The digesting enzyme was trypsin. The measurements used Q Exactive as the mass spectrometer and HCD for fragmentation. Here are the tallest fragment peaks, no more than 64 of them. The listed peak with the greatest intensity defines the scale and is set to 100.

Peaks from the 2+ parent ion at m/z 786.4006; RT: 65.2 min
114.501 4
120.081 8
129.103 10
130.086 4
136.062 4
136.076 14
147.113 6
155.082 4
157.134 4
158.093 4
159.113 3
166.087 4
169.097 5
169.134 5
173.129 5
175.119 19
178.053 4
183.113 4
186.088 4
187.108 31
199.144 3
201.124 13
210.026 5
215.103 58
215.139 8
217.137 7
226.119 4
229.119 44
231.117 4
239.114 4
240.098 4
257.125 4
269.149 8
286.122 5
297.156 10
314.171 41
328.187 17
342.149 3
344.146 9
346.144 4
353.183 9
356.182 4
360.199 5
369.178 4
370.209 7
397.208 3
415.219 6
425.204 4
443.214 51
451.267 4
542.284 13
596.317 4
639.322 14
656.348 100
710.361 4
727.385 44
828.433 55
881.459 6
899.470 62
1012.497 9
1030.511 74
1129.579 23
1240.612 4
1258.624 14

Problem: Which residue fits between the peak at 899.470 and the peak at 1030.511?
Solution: For a gap of 131.041, the match is methionine (M), with residue mass 131.040.

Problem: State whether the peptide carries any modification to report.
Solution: No modification to report.

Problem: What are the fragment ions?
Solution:
y1 +R	175.119
y3 +GQ	360.199
y6 +PAQ	656.348
y7 +A	727.385
y8 +T	828.433
y9 +A	899.470
y10 +M	1030.511
y11 +V	1129.579
y12 +E	1258.624
b2 +DV	215.103
b3 +V	314.171
b4 +E	443.214
b5 +V	542.284
y1-NH3	158.093
y6-NH3	639.322
y7-NH3	710.361
y9-H2O	881.459
y10-H2O	1012.497
y12-H2O	1240.612
b4-H2O	425.204
a2	187.108
a4	415.219
int(AP)	169.097
int(QG)	186.088
int(VV)	199.144
int(VE-CO)	201.124
int(VE)	229.119
int(VM)	231.117
int(AQG)	257.125
int(PAQ)	297.156
int(VVE)	328.187

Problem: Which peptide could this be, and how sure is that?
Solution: DVVEVMATAPAQGQR [secure]

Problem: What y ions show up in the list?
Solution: y1, y3, y6, y7, y8, y9, y10, y11 and y12.

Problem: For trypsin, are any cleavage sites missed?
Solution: None present.

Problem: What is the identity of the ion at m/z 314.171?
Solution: Ion b3 is the peak at m/z 314.171: the first 3 residues (DVV), charge 1+.